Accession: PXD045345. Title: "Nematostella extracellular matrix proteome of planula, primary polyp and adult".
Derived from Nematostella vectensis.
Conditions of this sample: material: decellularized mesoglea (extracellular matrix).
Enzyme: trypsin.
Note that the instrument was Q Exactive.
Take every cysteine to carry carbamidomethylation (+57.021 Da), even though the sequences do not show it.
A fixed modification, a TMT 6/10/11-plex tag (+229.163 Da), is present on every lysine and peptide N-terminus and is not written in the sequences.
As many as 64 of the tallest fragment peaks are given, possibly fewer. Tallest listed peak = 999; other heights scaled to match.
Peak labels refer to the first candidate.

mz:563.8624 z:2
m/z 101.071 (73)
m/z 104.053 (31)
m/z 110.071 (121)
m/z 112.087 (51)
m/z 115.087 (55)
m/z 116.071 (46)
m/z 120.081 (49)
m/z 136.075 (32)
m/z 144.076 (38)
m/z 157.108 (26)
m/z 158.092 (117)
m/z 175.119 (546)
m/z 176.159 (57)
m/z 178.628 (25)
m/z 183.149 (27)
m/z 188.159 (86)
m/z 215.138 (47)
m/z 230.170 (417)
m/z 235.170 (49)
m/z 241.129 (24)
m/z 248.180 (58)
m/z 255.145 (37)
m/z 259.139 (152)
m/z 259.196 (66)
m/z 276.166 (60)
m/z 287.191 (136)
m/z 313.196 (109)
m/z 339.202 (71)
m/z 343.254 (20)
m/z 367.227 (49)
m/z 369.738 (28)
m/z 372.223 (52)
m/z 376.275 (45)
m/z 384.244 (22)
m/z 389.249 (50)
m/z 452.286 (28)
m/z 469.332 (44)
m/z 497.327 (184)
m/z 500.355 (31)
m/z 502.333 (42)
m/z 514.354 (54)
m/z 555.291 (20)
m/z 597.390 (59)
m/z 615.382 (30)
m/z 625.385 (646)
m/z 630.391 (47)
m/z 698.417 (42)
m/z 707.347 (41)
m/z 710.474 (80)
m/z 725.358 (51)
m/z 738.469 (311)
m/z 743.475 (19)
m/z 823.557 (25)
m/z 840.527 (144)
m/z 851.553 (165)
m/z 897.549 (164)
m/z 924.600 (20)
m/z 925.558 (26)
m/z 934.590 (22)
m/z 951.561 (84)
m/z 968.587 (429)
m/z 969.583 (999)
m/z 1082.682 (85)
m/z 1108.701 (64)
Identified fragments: 175.12 [y1], 276.17 [y2], 389.25 [y3], 502.33 [y4], 630.39 [y5], 743.48 [y6], 840.53 [y7], 287.19 [b1], 384.24 [b2], 497.33 [b3], 625.39 [b4], 738.47 [b5], 851.55 [b6], 157.11 [y1-H2O], 158.09 [y1-NH3], 259.14 [y2-NH3], 372.22 [y3-NH3], 934.59 [b7-H2O], 259.20 [a1], 469.33 [a3], 597.39 [a4], 710.47 [a5], 823.56 [a6], 215.14 [int LT], 339.20 [int PLQ], 452.29 [int PLQI], 101.07 [immonium Q], 112.09 [immonium R-NH3], 230.17 [cleaved tag]
Candidates:
1) GPLQILTR (prob. 0.99)
Molecular formula: C48[13C]4H92N13[15N]O13; Calculated mass: 1125.7073 Da; Error: +2.6 ppm; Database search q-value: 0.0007; Taxon: Nematostella vectensis